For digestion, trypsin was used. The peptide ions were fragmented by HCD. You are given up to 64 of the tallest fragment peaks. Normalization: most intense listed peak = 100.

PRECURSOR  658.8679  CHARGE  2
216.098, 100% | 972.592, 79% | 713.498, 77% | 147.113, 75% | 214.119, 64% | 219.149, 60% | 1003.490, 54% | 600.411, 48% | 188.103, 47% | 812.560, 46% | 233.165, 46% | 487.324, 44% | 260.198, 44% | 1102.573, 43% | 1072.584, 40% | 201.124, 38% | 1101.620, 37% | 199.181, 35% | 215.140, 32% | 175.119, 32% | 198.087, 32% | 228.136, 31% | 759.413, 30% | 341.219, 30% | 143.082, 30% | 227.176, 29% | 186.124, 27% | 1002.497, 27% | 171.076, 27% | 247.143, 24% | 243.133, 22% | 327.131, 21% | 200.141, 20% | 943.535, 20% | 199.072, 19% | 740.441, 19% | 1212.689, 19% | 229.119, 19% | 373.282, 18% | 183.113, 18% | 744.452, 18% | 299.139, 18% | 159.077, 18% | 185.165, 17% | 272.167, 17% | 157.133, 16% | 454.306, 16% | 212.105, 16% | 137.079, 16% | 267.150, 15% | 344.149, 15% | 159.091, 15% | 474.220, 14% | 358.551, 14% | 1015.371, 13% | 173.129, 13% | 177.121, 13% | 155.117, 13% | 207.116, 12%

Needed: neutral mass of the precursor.
Result 1315.721 Da; calc: (m/z − 1.00728) × 2.

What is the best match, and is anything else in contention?
* NTEC[+57.0215]VIINLIK | 0.99

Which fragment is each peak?
y1	147.113
a2	188.103
b2-H2O	198.087
b2-NH3	199.072
b2	216.098
y2	260.198
b3-H2O	327.131
internal-IIN	341.219
y3	373.282
y4	487.324
y5	600.411
y6	713.498
y7	812.560
y8	972.592

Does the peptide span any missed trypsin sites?
No.